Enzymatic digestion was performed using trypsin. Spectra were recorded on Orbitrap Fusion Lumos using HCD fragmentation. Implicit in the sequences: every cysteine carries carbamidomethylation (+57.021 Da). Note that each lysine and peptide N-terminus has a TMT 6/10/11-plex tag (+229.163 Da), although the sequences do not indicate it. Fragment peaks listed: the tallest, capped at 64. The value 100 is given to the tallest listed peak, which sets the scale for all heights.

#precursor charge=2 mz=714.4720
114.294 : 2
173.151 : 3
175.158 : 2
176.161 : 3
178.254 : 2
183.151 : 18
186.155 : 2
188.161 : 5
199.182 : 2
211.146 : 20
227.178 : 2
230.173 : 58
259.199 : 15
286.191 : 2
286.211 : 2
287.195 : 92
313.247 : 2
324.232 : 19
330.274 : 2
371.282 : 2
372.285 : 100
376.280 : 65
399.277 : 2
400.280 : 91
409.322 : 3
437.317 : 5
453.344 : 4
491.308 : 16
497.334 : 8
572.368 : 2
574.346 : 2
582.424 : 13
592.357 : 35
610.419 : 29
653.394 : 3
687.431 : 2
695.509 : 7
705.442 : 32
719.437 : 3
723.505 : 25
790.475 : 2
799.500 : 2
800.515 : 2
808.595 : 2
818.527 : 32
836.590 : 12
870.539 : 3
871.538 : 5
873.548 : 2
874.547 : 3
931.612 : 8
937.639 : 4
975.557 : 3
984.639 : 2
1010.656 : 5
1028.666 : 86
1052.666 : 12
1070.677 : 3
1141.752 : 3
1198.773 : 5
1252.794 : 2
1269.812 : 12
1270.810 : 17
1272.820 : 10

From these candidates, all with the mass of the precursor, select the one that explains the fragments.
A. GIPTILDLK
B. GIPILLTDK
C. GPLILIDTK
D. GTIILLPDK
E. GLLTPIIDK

B: GIPILLTDK.

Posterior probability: 99%
Ions assigned: 183.15 (int. IP-CO), 199.18 (int. IL-CO), 211.15 (int. IP), 227.18 (int. IL), 230.17 (cleaved tag), 259.20 (a1), 287.20 (b1), 324.23 (int. IPI), 372.29 (a2), 376.28 (y1), 400.28 (b2), 437.32 (int. IPIL), 491.31 (y2), 497.33 (b3), 574.35 (y3-H2O), 582.42 (a4), 592.36 (y3), 610.42 (b4), 653.39 (int. PILLTD), 687.43 (y4-H2O), 695.51 (a5), 705.44 (y4), 723.51 (b5), 800.52 (y5-H2O), 808.60 (a6), 818.53 (y5), 836.59 (b6), 931.61 (y6), 937.64 (b7), 1010.66 (y7-H2O), 1028.67 (y7), 1052.67 (b8), 1141.75 (y8)